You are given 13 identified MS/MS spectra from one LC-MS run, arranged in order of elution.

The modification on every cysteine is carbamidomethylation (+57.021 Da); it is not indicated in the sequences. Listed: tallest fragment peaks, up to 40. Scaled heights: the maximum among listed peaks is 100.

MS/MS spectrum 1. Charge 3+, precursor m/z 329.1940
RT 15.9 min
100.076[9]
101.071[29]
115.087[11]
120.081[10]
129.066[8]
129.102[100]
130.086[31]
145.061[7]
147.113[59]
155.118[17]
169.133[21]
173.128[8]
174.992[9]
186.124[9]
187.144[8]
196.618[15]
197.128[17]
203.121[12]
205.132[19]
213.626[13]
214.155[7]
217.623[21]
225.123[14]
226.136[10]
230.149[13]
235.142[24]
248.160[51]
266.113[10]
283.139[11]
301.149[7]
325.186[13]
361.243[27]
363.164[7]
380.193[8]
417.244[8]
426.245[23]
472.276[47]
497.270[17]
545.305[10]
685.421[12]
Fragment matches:
- 147.113: y1
- 248.160: y2
- 361.243: y3
- 685.421: y6
- 301.149: b3
- 497.270: b5
- 129.102: y1-H2O
- 130.086: y1-NH3
- 230.149: y2-H2O
- 472.276: y4-NH3
- 283.139: b3-H2O
- 380.193: b4-H2O
- 145.061: a2
- 325.186: internal PVQ
- 101.071: imm. Q
Proposed peptide: DGKPVQITK (99%)
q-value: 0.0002; Protein match: Pyruvate kinase (AXG93_4080s1050, A0A176VWU9); Position in protein: 227-235; Stretches of unproven order: D1-K3, P4-V5

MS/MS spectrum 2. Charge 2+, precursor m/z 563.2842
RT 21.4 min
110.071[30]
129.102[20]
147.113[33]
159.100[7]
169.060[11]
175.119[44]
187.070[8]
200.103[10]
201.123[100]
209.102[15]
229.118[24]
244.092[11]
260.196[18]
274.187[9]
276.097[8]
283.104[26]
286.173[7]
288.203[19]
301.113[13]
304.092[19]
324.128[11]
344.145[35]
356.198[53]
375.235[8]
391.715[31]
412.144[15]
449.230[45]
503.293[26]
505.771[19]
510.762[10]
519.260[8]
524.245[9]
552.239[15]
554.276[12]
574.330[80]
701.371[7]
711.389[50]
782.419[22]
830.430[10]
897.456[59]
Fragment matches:
- 175.119: y1
- 274.187: y2
- 375.235: y3
- 503.293: y4
- 574.330: y5
- 711.389: y6
- 356.198: y6²⁺
- 782.419: y7
- 391.715: y7²⁺
- 897.456: y8
- 449.230: y8²⁺
- 505.771: y9²⁺
- 229.118: b2
- 344.145: b3
- 552.239: b5
- 201.123: a2
- 524.245: a5
- 554.276: parent-H2O²⁺
- 187.070: internal DA
- 200.103: internal AQ
- 209.102: internal AH
- 324.128: internal DAH
- 110.071: imm. H
Proposed peptide: DIDAHAQTVR (99%)
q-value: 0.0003; Stretches of unproven order: none

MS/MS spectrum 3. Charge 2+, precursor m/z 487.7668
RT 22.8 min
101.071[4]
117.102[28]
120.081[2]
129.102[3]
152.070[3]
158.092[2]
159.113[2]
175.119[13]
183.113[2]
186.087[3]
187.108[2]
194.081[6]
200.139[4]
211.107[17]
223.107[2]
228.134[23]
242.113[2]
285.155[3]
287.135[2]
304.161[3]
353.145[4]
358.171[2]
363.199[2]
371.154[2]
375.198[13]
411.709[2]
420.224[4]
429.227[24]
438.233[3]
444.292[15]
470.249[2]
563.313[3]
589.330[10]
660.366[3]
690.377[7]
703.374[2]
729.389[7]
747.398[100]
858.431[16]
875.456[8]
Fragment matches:
- 175.119: y1
- 304.161: y2
- 375.198: y3
- 589.330: y5
- 690.377: y6
- 747.398: y7
- 875.456: y8
- 438.233: y8²⁺
- 228.134: b2
- 285.155: b3
- 158.092: y1-NH3
- 287.135: y2-NH3
- 358.171: y3-NH3
- 729.389: y7-H2O
- 858.431: y8-NH3
- 429.227: y8-H2O²⁺
- 211.107: b2-NH3
- 200.139: a2
- 186.087: internal QG
- 101.071: imm. Q
Proposed peptide: VQGTTLAER (99%)
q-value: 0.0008; Stretches of unproven order: T5-L6

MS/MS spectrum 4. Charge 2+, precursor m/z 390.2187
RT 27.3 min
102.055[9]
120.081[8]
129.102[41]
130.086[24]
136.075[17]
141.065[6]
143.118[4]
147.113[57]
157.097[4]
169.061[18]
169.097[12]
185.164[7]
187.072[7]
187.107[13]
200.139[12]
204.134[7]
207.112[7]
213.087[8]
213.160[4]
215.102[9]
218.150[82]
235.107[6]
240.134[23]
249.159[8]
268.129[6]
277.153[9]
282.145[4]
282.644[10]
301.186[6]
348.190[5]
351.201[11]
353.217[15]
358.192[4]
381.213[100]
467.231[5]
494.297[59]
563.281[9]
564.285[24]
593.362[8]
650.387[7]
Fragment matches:
- 147.113: y1
- 218.150: y2
- 381.213: y3
- 494.297: y4
- 593.362: y5
- 650.387: y6
- 187.072: b2
- 129.102: y1-H2O
- 130.086: y1-NH3
- 200.139: y2-H2O
- 169.061: b2-H2O
- 268.129: b3-H2O
- 102.055: a1
- 157.097: internal GV
- 185.164: internal VL-CO
- 207.112: internal YA-CO
- 213.160: internal VL
- 235.107: internal YA
- 249.159: internal LY-CO
- 277.153: internal LY
- 348.190: internal LYA
- 136.075: imm. Y
Proposed peptide: EGVLYAK (99%)
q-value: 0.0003; Protein match: Plectin/eS10 N-terminal domain-containing protein (AXG93_773s1910, A0A176WA08); Position in protein: 29-35; Stretches of unproven order: none

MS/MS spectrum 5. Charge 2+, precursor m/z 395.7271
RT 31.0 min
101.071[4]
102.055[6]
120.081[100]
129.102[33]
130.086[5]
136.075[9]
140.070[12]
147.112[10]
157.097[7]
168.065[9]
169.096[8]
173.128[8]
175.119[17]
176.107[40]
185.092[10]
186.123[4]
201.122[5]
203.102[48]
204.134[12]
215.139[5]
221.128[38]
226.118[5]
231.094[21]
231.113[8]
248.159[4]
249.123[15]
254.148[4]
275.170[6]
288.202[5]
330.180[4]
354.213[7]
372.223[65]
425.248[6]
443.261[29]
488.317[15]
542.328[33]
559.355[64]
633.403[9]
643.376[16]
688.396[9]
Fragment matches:
- 147.112: y1
- 204.134: y2
- 275.170: y3
- 372.223: y4
- 443.261: y5
- 542.328: y6
- 643.376: y7
- 249.123: b2
- 129.102: y1-H2O
- 130.086: y1-NH3
- 186.123: y2-H2O
- 354.213: y4-H2O
- 231.113: b2-H2O
- 330.180: b3-H2O
- 221.128: a2
- 169.096: internal AP
- 173.128: internal TV-CO
- 201.122: internal TV
- 226.118: internal PAG
- 120.081: imm. F
Proposed peptide: FTVAPAGK (99%)
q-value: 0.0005; Protein match: CRAL-TRIO domain-containing protein (AXG93_725s1190, A0A176WE05); Position in protein: 625-632; Stretches of unproven order: none

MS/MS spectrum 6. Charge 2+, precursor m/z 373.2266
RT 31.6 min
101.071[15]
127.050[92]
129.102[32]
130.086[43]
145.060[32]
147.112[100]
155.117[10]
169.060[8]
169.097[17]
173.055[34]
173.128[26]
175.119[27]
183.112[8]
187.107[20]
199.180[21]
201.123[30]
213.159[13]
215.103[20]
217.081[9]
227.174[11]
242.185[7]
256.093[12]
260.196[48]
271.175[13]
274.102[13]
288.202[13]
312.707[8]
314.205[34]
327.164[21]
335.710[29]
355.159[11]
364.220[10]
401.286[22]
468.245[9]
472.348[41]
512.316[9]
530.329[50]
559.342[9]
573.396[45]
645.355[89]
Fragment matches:
- 147.112: y1
- 260.196: y2
- 472.348: y4
- 573.396: y5
- 173.055: b2
- 274.102: b3
- 129.102: y1-H2O
- 130.086: y1-NH3
- 242.185: y2-H2O
- 335.710: y6-H2O²⁺
- 256.093: b3-H2O
- 355.159: b4-H2O
- 468.245: b5-H2O
- 145.060: a2
- 364.220: parent-H2O²⁺
- 173.128: internal TV-CO
- 183.112: internal TV-H2O
- 199.180: internal LI-CO
- 201.123: internal TV
- 213.159: internal VL
- 217.081: internal DT
- 227.174: internal LI
- 314.205: internal TVL
Proposed peptide: GDTVLIK (90%)
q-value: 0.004; Stretches of unproven order: G1-D2, V4-L5

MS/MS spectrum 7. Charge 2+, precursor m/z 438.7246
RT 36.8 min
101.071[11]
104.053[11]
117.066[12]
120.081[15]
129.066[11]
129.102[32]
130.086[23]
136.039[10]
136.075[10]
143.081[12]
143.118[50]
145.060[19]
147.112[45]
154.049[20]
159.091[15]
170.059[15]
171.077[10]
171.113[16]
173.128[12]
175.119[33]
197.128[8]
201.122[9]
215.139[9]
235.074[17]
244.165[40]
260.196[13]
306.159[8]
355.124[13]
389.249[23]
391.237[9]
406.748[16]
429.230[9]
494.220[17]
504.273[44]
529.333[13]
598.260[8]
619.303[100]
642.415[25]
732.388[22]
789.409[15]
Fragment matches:
- 175.119: y1
- 389.249: y3
- 504.273: y4
- 619.303: y5
- 732.388: y6
- 789.409: y7
- 145.060: b2
- 117.066: a2
Proposed peptide: SGLDDTLR (99%)
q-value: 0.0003; Stretches of unproven order: T6-L7

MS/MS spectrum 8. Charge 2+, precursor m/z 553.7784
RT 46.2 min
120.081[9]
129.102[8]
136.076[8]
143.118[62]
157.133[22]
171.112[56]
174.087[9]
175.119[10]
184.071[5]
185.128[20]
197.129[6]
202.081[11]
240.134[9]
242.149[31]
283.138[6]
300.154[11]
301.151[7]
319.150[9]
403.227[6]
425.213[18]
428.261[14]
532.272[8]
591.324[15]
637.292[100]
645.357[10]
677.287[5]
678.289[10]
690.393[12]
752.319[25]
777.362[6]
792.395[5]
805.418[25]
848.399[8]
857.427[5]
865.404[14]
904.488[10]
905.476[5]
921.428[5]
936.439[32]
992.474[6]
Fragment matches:
- 175.119: y1
- 425.213: y3
- 637.292: y5
- 319.150: y5²⁺
- 752.319: y6
- 865.404: y7
- 936.439: y8
- 171.112: b2
- 242.149: b3
- 143.118: a2
- 157.133: internal AL-CO
- 185.128: internal AL
- 300.154: internal ALD
- 136.076: imm. Y
Proposed peptide: AVALDPDYSR (99%)
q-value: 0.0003; Stretches of unproven order: A1-V2, P6-D7, Y8-S9

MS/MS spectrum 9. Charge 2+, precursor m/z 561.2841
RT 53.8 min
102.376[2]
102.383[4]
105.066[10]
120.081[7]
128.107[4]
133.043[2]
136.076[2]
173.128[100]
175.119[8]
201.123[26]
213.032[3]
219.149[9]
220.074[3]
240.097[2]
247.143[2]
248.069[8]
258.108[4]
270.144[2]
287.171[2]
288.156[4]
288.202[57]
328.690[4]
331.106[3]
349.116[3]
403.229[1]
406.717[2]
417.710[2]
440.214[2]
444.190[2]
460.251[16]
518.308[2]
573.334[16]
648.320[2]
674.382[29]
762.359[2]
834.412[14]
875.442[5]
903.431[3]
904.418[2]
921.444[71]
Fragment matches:
- 175.119: y1
- 288.202: y2
- 403.229: y3
- 460.251: y4
- 573.334: y5
- 287.171: y5²⁺
- 674.382: y6
- 834.412: y7
- 417.710: y7²⁺
- 921.444: y8
- 201.123: b2
- 288.156: b3
- 328.690: y6-H2O²⁺
- 903.431: y8-H2O
- 904.418: y8-NH3
- 270.144: b3-H2O
- 173.128: a2
- 220.074: internal SC-CO
- 248.069: internal SC
- 331.106: internal SCT-H2O
- 349.116: internal SCT
- 133.043: imm. C(cam)
Proposed peptide: SISCTIGDIR (99%)
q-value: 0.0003; Protein match: Thaumatin-like protein (AXG93_3102s1530, A0A176WB50); Position in protein: 116-125; Stretches of unproven order: S1-I2

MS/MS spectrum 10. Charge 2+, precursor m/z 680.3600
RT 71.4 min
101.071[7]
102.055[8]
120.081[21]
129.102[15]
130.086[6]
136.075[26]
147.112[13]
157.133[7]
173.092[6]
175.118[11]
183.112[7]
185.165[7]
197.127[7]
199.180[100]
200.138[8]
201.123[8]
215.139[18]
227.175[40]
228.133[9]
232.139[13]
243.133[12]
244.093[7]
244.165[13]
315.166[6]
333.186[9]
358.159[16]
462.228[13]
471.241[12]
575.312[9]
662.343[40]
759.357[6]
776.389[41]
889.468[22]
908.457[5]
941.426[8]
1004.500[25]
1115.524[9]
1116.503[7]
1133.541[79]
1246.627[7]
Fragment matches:
- 175.118: y1
- 232.139: y2
- 333.186: y3
- 462.228: y4
- 575.312: y5
- 662.343: y6
- 776.389: y7
- 889.468: y8
- 1004.500: y9
- 1133.541: y10
- 1246.627: y11
- 227.175: b2
- 471.241: b4
- 759.357: y7-NH3
- 1115.524: y10-H2O
- 1116.503: y10-NH3
- 199.180: a2
- 183.112: internal SI-H2O
- 200.138: internal LN-CO
- 201.123: internal SI
- 215.139: internal IE-CO
- 228.133: internal LN
- 243.133: internal IE
- 315.166: internal LNS
- 358.159: internal IED
- 102.055: imm. E
Proposed peptide: LIEDLNSIETGR (99%)
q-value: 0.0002; Protein match: Uncharacterized protein (AXG93_163s1110, A0A176VCA5); Position in protein: 66-77; Stretches of unproven order: none

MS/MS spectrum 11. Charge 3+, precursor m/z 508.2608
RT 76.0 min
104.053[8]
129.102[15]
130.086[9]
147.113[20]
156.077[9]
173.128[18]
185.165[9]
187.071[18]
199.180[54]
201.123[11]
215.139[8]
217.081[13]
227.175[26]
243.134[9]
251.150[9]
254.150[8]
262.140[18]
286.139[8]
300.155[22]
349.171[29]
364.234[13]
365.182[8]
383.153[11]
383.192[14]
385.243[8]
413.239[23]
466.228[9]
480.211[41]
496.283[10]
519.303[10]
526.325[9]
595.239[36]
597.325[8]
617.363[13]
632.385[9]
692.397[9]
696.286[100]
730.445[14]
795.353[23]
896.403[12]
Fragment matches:
- 147.113: y1
- 262.140: y2
- 349.171: y3
- 480.211: y4
- 595.239: y5
- 696.286: y6
- 795.353: y7
- 896.403: y8
- 227.175: b2
- 413.239: b4
- 526.325: b5
- 129.102: y1-H2O
- 130.086: y1-NH3
- 199.180: a2
- 385.243: a4
- 173.128: internal TV-CO
- 187.071: internal EG
- 201.123: internal TV
- 215.139: internal LT
- 217.081: internal TD
- 243.134: internal IE
- 300.155: internal IEG
- 104.053: imm. M
Proposed peptide: IIEGLTTVTDMSDK (99%)
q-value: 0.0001; Protein match: Uncharacterized protein (MARPO_0112s0050, A0A2R6WC40); Stretches of unproven order: E3-G4

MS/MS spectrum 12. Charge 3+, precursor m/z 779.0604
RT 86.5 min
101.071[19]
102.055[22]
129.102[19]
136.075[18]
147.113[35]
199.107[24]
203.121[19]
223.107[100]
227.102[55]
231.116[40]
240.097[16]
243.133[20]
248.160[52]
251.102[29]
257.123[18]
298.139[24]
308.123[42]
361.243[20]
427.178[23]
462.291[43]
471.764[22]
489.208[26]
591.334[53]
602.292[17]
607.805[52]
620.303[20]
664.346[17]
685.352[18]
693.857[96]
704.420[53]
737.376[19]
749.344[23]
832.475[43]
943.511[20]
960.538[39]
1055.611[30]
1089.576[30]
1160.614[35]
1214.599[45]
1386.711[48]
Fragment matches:
- 147.113: y1
- 248.160: y2
- 361.243: y3
- 462.291: y4
- 591.334: y5
- 704.420: y6
- 832.475: y7
- 960.538: y8
- 1089.576: y9
- 1160.614: y10
- 1386.711: y12
- 693.857: y12²⁺
- 737.376: y13²⁺
- 251.102: b2
- 308.123: b3
- 620.303: b7
- 749.344: b8
- 129.102: y1-H2O
- 943.511: y8-NH3
- 471.764: y8-H2O²⁺
- 489.208: b6-H2O
- 602.292: b7-H2O
- 223.107: a2
- 199.107: internal PE-CO
- 227.102: internal PE
- 243.133: internal IE
- 257.123: internal QQ
- 298.139: internal PEA
- 101.071: imm. Q
- 102.055: imm. E
- 136.075: imm. Y
Proposed peptide: SYGAAGIELSPEAEQQIETLTK (99%)
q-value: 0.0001; Protein match: formate--tetrahydrofolate ligase (Mp_7g15390, A0AAF6BZV5); Position in protein: 532-553; Stretches of unproven order: S1-Y2, A4-I7, P11-E12

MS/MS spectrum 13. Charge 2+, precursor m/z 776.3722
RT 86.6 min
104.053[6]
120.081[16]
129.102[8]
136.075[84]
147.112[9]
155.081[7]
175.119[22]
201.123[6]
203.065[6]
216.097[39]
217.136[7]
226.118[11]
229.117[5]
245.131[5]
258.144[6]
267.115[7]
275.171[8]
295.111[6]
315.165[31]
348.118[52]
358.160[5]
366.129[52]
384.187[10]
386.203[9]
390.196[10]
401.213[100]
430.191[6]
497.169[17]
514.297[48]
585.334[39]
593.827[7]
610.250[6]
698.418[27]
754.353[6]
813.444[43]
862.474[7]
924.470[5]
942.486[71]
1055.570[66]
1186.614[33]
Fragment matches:
- 175.119: y1
- 401.213: y3
- 514.297: y4
- 585.334: y5
- 698.418: y6
- 813.444: y7
- 942.486: y8
- 1055.570: y9
- 1186.614: y10
- 203.065: b2
- 366.129: b3
- 497.169: b4
- 610.250: b5
- 384.187: y3-NH3
- 924.470: y8-H2O
- 348.118: b3-H2O
- 201.123: internal DL-CO
- 217.136: internal ML-CO
- 229.117: internal DL
- 245.131: internal ML
- 267.115: internal YM-CO
- 295.111: internal YM
- 358.160: internal LED
- 104.053: imm. M
- 136.075: imm. Y
Proposed peptide: DSYMLEDLALPER (99%)
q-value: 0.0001; Protein match: valine--tRNA ligase (AXG93_723s1110, A0A176VBH3); Position in protein: 726-738; Stretches of unproven order: D1-S2, P11-E12

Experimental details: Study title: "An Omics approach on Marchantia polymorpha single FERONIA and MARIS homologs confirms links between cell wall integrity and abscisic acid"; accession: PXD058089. organism=Marchantia polymorpha. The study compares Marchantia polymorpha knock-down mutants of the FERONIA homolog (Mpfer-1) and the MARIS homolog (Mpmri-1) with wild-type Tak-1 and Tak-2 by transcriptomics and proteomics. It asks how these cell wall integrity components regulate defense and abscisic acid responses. The sample: run type: fraction series; material: thallus with rhizoids; pooled conditions: Tak-1, Tak-2, Mpfer-1, Mpmri-1; extract: strong cation exchange fractionation; fraction: SCX fraction 5. Peptides were generated by digestion with trypsin. Which instrument and fragmentation? Q Exactive Plus and HCD.